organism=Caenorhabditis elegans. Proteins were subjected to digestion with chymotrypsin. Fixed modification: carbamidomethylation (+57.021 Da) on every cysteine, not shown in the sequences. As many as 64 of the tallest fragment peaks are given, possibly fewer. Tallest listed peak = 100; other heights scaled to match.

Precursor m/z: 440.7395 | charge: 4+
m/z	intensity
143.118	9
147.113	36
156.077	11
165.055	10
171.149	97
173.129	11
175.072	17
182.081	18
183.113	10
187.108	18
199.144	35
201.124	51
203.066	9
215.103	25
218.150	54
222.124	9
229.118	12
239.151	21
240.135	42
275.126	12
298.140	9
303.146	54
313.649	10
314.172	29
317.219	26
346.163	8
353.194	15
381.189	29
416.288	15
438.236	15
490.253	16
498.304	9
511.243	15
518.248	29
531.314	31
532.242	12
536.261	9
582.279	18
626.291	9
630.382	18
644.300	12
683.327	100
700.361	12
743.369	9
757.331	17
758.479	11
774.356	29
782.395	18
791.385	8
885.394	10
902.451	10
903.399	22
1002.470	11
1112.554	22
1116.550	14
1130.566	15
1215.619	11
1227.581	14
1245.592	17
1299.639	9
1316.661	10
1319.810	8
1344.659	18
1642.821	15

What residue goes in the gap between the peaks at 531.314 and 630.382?
The distance between the peaks is 99.068, which fits the residue mass of valine (V), 99.068.

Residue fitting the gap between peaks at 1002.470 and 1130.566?
The gap amounts to 128.096; the matching residue is lysine (K) at residue mass 128.095.

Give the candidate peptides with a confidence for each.
VEKDRDMQKVDVVAK
Match confidence: 0.99
Not ruled out: n/a

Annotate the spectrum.
147.113  y1
218.150  y2
317.219  y3
416.288  y4
531.314  y5
630.382  y6
758.479  y7
229.118  b2
743.369  b6
1002.470  b8
1130.566  b9
1344.659  b11
1112.554  b9-H2O
201.124  a2
1316.661  a11
314.172  int. VDV